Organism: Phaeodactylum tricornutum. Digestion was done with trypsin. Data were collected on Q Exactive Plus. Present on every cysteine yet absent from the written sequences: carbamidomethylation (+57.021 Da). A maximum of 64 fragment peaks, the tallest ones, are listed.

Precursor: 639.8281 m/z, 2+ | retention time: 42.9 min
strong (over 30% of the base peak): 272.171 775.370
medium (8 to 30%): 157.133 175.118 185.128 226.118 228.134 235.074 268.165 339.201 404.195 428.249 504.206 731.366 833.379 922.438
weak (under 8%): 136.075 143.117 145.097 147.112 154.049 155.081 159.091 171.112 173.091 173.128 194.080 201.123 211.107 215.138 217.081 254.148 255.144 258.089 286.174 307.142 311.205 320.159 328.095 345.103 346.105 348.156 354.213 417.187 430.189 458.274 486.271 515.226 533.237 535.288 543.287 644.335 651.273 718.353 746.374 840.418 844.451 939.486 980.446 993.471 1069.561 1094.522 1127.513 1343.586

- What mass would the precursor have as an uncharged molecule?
  It comes to 1277.642 Da, via (m/z − 1.00728) × 2.

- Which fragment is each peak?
  y1	175.12
y2	272.17
y6	775.37
y7	922.44
y8	993.47
y9	1094.52
b2	185.13
b3	286.17
y2-NH3	255.14
y4-NH3	533.24
b3-H2O	268.17
b4-H2O	339.20
b5-H2O	486.27
a2	157.13
internal AT-CO	145.10
internal AT-H2O	155.08
internal AT	173.09
internal PQ	226.12
internal TAF	320.16
internal PQYD	504.21
Y immonium	136.08

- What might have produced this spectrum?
  LATAFPQYDPR - near certain, 99%

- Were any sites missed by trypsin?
  Zero.

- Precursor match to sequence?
  The error is +0.9 ppm, given a calculated m/z of 639.8275.